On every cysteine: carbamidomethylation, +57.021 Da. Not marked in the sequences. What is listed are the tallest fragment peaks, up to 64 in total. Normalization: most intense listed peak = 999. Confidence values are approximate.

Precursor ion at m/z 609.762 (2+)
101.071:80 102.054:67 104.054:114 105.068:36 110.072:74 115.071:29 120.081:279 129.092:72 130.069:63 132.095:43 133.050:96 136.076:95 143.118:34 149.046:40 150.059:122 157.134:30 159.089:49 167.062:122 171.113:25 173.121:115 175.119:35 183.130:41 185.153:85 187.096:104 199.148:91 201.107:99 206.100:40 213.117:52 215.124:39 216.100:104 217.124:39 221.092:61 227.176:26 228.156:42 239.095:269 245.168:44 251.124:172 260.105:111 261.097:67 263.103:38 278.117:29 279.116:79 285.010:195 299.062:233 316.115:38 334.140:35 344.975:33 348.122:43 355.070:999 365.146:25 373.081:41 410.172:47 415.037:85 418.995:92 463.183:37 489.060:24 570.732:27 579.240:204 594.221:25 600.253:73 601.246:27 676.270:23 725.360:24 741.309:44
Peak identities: 150.059 y1+ +M, 278.117 y2+ +Q, 365.146 y3+ +S, 279.116 b2+ +MF, 260.105 y2-H2O+, 348.122 y3-NH3+, 251.124 a2+, 601.246 p-NH3++, 101.071 imm Q, 102.054 imm E, 104.054 imm M, 120.081 imm F
Top hit: MFFDAELSQM (toss-up, 50%)
Observed mass: 1217.509 Da

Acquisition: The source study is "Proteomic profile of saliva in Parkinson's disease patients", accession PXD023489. Sample organism: Homo sapiens. Sample conditions: material: saliva. Digested with trypsin. Spectra from Q Exactive.